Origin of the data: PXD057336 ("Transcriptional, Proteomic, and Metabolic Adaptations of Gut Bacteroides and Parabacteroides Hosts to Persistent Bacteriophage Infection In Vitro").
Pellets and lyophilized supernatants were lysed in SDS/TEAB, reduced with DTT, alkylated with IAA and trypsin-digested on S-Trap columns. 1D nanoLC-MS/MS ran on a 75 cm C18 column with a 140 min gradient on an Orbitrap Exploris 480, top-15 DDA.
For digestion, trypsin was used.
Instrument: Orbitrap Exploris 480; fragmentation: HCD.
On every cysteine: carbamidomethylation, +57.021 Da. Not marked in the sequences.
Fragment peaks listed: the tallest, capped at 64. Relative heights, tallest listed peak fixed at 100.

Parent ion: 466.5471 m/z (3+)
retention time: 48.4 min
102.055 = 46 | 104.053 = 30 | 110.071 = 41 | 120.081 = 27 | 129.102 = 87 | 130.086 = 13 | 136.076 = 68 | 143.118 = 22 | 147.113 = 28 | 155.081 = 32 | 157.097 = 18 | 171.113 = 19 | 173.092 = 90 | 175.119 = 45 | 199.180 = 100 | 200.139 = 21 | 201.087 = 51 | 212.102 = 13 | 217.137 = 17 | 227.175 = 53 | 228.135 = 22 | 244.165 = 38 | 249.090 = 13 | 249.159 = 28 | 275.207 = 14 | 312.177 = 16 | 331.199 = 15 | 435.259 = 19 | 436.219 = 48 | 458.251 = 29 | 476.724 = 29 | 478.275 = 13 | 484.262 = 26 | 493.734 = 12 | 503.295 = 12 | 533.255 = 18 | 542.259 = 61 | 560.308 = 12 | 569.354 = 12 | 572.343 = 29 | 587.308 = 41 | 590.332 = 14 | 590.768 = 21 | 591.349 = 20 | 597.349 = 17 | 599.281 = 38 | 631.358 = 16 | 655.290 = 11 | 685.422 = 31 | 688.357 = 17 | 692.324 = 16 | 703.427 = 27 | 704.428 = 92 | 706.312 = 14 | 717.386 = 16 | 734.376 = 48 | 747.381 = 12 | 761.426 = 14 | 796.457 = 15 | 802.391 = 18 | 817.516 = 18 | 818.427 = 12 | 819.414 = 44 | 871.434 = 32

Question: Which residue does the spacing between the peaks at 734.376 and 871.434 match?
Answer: The residue mass of histidine (H) is 137.059, which matches the gap of 137.058.

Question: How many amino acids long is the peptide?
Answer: Peptide length = 11 residues.

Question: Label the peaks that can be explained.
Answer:
imm(E): 102.055
imm(H): 110.071
imm(F): 120.081
a(2): 173.092
y(1): 175.119
b(2): 201.087
y(2): 312.177
y(6)++: 436.219
y(7)++: 493.734
y(8)-H2O++: 533.255
y(8)++: 542.259
y(4): 587.308
y(9)-NH3++: 590.768
y(9)++: 599.281
y(10)-NH3++: 655.290
y(5): 734.376
y(6): 871.434

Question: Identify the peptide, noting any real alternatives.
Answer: AENPDHFFQHR
Estimated probability: 99%
Not ruled out: none in contention